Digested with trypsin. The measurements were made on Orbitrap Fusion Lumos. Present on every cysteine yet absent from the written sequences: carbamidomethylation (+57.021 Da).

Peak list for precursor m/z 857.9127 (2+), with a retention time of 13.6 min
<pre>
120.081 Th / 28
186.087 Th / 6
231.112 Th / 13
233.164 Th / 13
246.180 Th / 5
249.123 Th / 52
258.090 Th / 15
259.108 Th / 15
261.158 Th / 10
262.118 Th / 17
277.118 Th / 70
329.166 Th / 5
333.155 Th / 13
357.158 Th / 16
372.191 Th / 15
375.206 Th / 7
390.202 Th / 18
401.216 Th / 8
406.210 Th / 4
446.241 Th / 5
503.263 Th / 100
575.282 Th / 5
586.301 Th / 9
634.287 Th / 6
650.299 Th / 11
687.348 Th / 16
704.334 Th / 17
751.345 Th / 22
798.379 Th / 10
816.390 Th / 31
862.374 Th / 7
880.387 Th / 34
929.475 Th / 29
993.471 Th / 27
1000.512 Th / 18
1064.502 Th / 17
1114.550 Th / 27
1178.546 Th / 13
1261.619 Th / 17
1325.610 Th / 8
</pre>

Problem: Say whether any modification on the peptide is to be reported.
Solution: Yes, oxidation on M10.

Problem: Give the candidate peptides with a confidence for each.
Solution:
1. EFLFNAIETM[Oxidation]PCVK, confident, 99%

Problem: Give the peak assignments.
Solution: y2 246.18; y3 406.21; y4 503.26; y5 650.30; y6 751.35; y7 880.39; y8 993.47; y9 1064.50; y10 1178.55; y11 1325.61; b2 277.12; b3 390.20; y5-CH4SO 586.30; y6-CH4SO 687.35; y7-CH4SO 816.39; y7-H2O 862.37; y8-CH4SO 929.48; y9-CH4SO 1000.51; y10-CH4SO 1114.55; y11-CH4SO 1261.62; b2-H2O 259.11; b3-H2O 372.19; b5-NH3 634.29; b6-H2O 704.33; a2 249.12; NA internal 186.09; FL-CO internal 233.16; PC internal 258.09; FL internal 261.16; FN internal 262.12; FNA internal 333.16; PCV internal 357.16; LFNA internal 446.24; imm F 120.08

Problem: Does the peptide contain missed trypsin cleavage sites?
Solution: None were missed.

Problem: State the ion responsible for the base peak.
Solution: Peak m/z 503.263 -> y4: the last 4 residues (PCVK), charge 1+.